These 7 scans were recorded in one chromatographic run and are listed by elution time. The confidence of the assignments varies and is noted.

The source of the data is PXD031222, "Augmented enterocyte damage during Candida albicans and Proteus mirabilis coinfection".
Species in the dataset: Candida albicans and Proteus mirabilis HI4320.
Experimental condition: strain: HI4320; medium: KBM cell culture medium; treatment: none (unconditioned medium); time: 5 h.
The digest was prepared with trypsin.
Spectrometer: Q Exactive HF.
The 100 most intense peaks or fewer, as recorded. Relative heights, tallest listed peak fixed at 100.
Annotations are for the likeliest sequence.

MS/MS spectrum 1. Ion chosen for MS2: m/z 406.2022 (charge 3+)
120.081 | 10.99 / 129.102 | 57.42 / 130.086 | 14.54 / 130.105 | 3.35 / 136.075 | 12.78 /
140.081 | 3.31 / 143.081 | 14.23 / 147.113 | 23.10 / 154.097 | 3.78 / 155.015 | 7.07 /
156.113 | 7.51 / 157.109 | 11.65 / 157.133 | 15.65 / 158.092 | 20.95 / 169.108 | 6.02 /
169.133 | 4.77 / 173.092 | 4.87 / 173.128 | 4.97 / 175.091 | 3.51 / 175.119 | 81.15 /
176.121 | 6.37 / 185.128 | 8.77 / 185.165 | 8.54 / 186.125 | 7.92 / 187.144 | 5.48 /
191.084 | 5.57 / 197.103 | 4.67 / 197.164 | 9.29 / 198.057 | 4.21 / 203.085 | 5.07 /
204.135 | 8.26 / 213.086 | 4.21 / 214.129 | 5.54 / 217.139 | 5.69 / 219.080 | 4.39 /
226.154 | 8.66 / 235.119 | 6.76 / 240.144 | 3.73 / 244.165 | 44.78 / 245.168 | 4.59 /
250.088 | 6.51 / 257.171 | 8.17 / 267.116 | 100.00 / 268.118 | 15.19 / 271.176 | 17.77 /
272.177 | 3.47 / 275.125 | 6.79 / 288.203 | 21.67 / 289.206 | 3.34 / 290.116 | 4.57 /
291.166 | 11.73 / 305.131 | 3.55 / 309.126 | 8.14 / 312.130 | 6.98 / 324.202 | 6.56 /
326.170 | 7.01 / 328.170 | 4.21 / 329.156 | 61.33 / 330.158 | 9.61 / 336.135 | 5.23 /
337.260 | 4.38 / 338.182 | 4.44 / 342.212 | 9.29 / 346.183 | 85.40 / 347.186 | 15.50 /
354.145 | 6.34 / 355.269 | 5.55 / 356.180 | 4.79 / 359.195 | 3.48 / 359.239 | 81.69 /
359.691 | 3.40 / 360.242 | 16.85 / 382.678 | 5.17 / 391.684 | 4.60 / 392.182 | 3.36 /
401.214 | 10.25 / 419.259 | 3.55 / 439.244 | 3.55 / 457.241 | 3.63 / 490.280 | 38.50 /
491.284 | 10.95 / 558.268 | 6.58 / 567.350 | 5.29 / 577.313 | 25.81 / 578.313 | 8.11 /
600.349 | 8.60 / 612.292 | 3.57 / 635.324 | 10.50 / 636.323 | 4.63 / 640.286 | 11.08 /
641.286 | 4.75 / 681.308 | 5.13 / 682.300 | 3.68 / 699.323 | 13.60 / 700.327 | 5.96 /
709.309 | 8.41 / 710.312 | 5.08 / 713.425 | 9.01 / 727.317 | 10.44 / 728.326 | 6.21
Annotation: none
Potential peptides: no reliable match

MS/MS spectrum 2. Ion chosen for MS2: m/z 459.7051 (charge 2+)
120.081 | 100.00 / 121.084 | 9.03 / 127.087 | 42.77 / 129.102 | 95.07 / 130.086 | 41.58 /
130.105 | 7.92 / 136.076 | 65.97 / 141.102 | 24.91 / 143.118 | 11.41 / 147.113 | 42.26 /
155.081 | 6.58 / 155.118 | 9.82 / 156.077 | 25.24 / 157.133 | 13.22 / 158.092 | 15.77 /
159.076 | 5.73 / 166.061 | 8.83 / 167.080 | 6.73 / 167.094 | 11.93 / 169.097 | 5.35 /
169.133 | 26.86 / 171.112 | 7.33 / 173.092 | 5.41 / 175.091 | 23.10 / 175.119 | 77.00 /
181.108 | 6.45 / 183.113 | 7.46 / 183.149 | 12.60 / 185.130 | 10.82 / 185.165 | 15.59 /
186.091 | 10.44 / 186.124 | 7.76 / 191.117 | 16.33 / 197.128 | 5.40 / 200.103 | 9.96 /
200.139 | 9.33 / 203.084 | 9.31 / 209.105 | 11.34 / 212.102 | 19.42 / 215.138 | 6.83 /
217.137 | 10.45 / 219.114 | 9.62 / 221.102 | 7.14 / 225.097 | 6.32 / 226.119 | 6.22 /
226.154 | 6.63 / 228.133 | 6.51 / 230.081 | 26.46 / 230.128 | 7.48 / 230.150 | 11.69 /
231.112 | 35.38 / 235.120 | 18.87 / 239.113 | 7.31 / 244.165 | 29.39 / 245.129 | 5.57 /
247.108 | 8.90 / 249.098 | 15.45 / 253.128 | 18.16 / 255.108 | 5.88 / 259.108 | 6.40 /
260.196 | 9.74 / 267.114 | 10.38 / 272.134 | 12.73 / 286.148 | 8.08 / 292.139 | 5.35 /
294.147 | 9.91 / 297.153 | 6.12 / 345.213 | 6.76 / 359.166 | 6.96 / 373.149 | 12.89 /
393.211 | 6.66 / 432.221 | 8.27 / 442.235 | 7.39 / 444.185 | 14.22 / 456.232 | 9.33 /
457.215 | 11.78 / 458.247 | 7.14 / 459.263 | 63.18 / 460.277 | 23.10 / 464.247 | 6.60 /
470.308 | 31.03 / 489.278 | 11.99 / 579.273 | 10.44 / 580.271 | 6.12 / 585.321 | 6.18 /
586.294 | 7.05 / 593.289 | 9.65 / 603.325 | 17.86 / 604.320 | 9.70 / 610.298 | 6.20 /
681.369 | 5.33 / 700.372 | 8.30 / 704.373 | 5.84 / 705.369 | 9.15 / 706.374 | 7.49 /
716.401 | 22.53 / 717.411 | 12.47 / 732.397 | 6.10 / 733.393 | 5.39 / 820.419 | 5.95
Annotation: 147.113 y1 +K | 294.147 y2 +M[Oxidation] | 457.215 y3 +Y | 129.102 y1-H2O | 130.086 y1-NH3 | 230.150 y2-CH4SO | 393.211 y3-CH4SO | 259.108 b2-NH3 | 373.149 b3-H2O | 444.185 b4-H2O | 120.081 immonium F | 136.076 immonium Y | 121.084 immonium F isotope | 130.105 y1-H2O isotope
Potential peptides:
- QFDAYM[Oxidation]K - moderate

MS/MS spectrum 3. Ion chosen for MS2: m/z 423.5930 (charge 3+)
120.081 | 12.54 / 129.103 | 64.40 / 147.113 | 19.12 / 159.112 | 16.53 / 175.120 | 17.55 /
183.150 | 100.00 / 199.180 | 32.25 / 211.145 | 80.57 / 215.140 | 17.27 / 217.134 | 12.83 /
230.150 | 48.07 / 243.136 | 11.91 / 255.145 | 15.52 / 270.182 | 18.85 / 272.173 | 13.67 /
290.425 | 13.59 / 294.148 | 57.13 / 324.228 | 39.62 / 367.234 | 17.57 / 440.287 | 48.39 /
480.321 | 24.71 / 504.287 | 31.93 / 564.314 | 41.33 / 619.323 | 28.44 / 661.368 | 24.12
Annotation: none
Potential peptides: none found

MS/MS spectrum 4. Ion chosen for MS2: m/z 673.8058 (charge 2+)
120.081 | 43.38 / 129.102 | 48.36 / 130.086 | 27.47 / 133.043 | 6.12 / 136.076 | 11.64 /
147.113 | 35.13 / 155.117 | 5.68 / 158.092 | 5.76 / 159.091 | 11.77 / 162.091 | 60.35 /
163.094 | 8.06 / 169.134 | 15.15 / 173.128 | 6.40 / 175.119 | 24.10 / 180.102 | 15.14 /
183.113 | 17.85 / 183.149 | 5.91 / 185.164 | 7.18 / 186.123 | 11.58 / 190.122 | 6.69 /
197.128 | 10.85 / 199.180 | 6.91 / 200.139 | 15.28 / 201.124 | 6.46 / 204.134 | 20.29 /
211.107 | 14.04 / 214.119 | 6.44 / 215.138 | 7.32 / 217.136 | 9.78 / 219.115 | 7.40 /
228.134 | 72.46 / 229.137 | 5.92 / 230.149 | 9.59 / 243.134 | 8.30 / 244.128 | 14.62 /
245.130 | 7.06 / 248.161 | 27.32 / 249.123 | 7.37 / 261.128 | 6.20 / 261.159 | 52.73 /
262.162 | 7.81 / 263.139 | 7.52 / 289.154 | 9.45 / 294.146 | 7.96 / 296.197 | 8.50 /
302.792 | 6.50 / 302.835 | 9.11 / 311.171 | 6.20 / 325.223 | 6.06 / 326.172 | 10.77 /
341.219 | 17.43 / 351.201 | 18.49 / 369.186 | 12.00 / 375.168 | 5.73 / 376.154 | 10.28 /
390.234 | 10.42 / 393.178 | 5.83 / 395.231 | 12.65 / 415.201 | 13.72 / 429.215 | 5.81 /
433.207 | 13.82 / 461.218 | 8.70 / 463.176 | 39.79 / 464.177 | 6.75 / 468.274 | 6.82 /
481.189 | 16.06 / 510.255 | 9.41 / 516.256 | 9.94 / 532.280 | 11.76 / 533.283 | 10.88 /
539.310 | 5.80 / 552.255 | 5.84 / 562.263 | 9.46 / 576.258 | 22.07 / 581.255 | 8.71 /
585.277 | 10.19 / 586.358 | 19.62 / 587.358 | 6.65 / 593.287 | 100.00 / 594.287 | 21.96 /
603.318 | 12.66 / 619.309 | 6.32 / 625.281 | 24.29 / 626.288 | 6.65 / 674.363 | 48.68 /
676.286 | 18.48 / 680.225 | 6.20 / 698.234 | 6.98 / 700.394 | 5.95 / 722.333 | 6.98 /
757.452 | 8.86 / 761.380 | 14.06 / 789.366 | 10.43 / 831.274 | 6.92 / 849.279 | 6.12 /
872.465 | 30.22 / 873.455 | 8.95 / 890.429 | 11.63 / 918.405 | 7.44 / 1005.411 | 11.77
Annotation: none
Potential peptides: not identified

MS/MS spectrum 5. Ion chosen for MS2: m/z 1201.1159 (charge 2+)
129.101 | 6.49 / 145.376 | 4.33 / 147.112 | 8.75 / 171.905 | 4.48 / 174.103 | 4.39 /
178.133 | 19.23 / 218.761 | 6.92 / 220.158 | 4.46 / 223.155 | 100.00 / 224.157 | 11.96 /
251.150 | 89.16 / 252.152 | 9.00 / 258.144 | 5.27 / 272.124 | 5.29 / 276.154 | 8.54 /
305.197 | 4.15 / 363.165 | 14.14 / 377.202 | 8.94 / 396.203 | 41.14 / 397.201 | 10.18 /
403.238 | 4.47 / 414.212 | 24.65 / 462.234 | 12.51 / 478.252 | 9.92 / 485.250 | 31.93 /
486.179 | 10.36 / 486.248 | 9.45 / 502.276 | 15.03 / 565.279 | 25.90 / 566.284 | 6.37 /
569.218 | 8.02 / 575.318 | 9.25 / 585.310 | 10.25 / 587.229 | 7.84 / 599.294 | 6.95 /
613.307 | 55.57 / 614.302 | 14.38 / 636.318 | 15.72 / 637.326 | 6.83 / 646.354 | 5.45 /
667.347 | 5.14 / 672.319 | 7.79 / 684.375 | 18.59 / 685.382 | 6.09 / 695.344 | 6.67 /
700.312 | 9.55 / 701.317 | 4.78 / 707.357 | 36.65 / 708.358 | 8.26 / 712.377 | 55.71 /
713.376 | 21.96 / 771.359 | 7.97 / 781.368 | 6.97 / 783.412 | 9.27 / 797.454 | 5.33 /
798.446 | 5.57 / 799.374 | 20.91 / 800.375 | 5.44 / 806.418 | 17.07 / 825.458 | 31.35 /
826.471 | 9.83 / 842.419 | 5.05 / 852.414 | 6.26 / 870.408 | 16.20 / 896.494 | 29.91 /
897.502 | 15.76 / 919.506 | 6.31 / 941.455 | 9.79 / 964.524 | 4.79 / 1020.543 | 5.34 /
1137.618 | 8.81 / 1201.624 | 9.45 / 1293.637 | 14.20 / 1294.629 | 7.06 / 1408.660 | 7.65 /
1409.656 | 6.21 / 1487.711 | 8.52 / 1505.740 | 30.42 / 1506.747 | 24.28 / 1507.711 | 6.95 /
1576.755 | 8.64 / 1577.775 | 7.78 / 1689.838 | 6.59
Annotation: none
Potential peptides: no peptide assigned

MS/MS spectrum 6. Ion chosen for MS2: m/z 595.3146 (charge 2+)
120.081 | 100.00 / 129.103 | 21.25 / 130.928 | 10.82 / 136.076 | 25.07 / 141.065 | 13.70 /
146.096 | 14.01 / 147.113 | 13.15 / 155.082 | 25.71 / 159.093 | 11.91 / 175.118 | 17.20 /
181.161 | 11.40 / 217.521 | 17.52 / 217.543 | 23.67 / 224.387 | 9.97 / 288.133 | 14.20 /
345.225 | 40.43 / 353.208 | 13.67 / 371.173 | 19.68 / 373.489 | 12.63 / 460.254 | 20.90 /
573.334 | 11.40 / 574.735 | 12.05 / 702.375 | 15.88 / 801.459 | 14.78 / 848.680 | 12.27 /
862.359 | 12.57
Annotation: none
Potential peptides: unassigned

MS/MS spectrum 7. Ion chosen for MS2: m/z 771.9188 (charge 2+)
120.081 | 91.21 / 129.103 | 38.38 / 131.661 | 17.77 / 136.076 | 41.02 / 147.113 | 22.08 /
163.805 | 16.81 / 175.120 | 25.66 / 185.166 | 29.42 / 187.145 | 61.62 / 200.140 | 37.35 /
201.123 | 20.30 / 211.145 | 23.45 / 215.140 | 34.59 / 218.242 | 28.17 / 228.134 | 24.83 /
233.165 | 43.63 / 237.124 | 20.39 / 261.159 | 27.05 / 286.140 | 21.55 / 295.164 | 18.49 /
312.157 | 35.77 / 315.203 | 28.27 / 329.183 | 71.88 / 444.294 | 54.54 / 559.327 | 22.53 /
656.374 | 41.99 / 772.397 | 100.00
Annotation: none
Potential peptides: no confident match